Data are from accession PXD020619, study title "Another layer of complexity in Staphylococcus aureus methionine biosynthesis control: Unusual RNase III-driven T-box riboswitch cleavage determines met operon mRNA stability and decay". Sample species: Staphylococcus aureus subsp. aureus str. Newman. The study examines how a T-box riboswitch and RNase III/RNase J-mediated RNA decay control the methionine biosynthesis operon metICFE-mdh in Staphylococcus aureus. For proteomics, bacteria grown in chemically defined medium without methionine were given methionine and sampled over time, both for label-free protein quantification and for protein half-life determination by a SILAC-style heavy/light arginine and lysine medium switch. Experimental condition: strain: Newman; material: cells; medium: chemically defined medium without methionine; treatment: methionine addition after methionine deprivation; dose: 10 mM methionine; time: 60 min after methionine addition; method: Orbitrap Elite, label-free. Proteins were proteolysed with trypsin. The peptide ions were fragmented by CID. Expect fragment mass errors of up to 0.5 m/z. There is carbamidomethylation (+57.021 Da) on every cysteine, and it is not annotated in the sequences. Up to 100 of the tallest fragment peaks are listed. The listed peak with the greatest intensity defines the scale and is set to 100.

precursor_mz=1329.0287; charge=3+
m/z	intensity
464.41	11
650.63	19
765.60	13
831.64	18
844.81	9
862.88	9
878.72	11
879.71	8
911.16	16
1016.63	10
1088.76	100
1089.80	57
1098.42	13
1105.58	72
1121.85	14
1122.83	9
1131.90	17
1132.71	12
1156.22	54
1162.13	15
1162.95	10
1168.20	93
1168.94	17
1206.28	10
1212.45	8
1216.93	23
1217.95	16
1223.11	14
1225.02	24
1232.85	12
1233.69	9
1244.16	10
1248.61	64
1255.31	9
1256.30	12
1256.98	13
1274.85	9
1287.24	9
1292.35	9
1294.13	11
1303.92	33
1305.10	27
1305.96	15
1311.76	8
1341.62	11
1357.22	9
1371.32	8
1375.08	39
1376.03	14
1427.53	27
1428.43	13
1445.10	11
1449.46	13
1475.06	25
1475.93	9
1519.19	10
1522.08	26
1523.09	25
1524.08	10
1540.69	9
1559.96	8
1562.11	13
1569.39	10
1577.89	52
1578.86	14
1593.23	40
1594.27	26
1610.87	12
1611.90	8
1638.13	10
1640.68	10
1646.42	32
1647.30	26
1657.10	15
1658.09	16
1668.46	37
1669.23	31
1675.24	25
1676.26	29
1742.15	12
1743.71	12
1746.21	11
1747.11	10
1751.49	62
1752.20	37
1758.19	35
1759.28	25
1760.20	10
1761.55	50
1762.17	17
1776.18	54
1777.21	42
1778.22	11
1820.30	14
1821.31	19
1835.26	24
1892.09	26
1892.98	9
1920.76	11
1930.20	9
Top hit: unassigned